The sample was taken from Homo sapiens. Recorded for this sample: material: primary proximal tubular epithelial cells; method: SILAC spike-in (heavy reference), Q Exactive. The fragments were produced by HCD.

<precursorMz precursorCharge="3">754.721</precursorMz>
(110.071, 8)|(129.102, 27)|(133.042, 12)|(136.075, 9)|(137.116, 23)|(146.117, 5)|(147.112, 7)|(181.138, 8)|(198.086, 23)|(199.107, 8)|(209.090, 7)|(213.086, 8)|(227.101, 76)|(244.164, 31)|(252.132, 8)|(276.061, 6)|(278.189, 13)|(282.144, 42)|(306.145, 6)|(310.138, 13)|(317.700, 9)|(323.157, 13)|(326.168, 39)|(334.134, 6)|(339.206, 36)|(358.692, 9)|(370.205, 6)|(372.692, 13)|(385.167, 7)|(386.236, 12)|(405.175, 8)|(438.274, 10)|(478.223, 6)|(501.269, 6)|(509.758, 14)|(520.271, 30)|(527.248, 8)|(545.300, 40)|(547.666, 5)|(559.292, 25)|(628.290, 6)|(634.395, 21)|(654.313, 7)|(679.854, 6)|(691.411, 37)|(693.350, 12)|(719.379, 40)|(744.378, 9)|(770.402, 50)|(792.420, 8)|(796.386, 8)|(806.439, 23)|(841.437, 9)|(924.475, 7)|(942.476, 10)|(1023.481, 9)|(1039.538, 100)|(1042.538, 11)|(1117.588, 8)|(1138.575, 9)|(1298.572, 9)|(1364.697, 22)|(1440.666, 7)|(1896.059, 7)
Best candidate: [+42.0106]-M[+15.9949]EPPASKVPEVPTAPATDAAPK (prob. 0.90)
Modified residues: acetylation on the N-terminus and oxidation on M1 | Molecular formula: C99H160N24O34S | Calculated monoisotopic mass: 2261.1250 Da | Protein: Septin-9 (SEPTIN9, Q9UHD8) | Location: 165-186 | Taxon: Homo sapiens
Identified fragments: 1039.538 y11 | 770.402 y8 | 326.168 int. VPE | 244.164 y2 | 520.271 y11(2+) | 129.102 y1-18 | 1364.697 y14 | 386.236 y4 | 942.476 y10 | 841.437 y9 | 385.167 int. PATD | 924.475 y10-18 | 147.112 y1 | 501.269 y5